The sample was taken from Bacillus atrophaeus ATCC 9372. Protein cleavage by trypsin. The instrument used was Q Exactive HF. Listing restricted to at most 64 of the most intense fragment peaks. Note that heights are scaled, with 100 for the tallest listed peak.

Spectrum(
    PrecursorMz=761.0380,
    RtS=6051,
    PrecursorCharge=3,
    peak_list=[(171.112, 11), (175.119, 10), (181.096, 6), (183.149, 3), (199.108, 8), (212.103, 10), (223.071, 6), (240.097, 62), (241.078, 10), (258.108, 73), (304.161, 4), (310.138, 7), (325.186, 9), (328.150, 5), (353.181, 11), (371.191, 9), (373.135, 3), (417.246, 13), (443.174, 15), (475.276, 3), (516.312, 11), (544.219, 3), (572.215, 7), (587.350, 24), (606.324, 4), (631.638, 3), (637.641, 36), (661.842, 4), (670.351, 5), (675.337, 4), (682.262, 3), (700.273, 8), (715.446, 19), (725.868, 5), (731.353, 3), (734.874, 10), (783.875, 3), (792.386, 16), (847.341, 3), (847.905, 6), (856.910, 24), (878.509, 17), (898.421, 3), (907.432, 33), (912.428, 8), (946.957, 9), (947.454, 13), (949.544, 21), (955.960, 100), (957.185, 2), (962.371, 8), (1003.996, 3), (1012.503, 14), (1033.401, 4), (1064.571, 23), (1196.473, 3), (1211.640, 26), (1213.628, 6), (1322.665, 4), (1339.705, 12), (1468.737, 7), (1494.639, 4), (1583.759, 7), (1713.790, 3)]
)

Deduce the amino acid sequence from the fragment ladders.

Given a precursor m/z of 761.0380 and a charge of 3+, the neutral mass equals 2280.092 Da.

y series from the C-terminal end, starting value H2O + H+ (19.018):
y1 175.119: +156.101 = R
y2 304.161: +129.042 = E
y3 417.246: +113.085 = L/I
y4 516.312: +99.066 = V
y5 587.350: +71.038 = A
y6 715.446: +128.096 = K
y7 878.509: +163.063 = Y
y8 949.544: +71.035 = A
y9 1064.571: +115.027 = D
y10 1211.640: +147.069 = F
y11 1339.705: +128.065 = Q
y12 1468.737: +129.032 = E
y13 1583.759: +115.022 = D
Final y -> MH+: 697.34 = a gap that this step does not resolve

b fragments, read from the N-terminus, starting with one proton (1.007):
b2 258.108: +257.101 = possibly A + W, or C(+57.02) + P, or E + Q
b3 371.191: +113.083 = L/I

Across the two ladders, b 371.191 to the complement of y 1583.759: 327.16 = a gap that this step does not resolve

Partial sequence: (257.101 Da)L(327.16 Da)DEQFDAYKAVLER. Any L could be I.

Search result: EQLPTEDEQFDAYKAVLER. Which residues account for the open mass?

257.101: EQ, 257.101 by calculation
327.16: PTE, 327.143 by calculation
The whole peptide comes to 2280.091 Da, against 2280.092 measured.

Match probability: 99%
Fragment annotation:
- 175.119: y_1
- 304.161: y_2
- 417.246: y_3
- 516.312: y_4
- 587.350: y_5
- 715.446: y_6
- 878.509: y_7
- 949.544: y_8
- 475.276: y_8²⁺
- 1064.571: y_9
- 1211.640: y_10
- 606.324: y_10²⁺
- 1339.705: y_11
- 670.351: y_11²⁺
- 1468.737: y_12
- 734.874: y_12²⁺
- 1583.759: y_13
- 792.386: y_13²⁺
- 856.910: y_14²⁺
- 907.432: y_15²⁺
- 955.960: y_16²⁺
- 637.641: y_16³⁺
- 1012.503: y_17²⁺
- 675.337: y_17³⁺
- 258.108: b_2
- 371.191: b_3
- 1322.665: y_11-NH3
- 661.842: y_11-NH3²⁺
- 725.868: y_12-H2O²⁺
- 783.875: y_13-NH3²⁺
- 847.905: y_14-H2O²⁺
- 898.421: y_15-H2O²⁺
- 946.957: y_16-H2O²⁺
- 947.454: y_16-NH3²⁺
- 1003.996: y_17-NH3²⁺
- 240.097: b_2-H2O
- 241.078: b_2-NH3
- 353.181: b_3-H2O
- 171.112: internal AV
- 181.096: internal PT-H2O
- 199.108: internal PT
- 310.138: internal PTE-H2O
- 328.150: internal PTE
- 373.135: internal DEQ
- 443.174: internal PTED
- 572.215: internal PTEDE
- 700.273: internal PTEDEQ